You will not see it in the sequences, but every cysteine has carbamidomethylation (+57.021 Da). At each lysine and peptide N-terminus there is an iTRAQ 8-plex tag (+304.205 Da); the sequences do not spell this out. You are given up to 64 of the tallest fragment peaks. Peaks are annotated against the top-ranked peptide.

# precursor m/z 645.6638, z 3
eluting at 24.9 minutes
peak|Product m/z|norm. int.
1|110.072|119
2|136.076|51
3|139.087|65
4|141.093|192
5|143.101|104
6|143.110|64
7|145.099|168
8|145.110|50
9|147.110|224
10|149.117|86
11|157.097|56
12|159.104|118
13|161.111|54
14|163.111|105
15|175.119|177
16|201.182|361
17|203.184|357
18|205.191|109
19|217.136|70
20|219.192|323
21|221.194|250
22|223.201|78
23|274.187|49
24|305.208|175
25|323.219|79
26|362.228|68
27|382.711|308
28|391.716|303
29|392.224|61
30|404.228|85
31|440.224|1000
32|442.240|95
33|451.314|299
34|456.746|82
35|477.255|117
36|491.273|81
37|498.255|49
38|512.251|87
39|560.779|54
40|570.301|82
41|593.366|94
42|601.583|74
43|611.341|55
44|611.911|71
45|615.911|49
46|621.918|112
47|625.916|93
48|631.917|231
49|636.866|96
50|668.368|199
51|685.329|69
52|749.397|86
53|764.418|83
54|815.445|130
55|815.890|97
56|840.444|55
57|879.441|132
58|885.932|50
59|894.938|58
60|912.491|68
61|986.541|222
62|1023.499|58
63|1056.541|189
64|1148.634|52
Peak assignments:
382.711: b4^2
440.224: b5^2
451.314: y1
456.746: y5^2
512.251: b7^2
560.779: b8^2
611.341: y2
668.368: y3
764.418: b4
815.445: y4
879.441: b5
912.491: y5
1023.499: b7
1056.541: y7
Peptide call: TRSDN[Deamidated]GSPFGCK
How sure: very strong
Modified residues: deamidation on N5
Calculated monoisotopic mass: 1933.9777 Da
Mass error: -4.2 ppm
Bond coverage: 7 of 11
Measured neutral mass: 1933.970 Da
Order not fixed by the main ion series: T1-D4, G6-S7

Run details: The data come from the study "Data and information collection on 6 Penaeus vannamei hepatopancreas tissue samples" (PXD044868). Sample origin: Penaeus vannamei. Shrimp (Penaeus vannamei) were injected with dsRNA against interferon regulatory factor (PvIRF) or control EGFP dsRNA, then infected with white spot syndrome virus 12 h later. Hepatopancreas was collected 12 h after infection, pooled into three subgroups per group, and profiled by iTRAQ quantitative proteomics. Conditions of this sample: material: hepatopancreas; treatment: white spot syndrome virus infection; time: 12 h post infection. Peptides were generated by digestion with trypsin. Mass spectrometer: Q Exactive HF.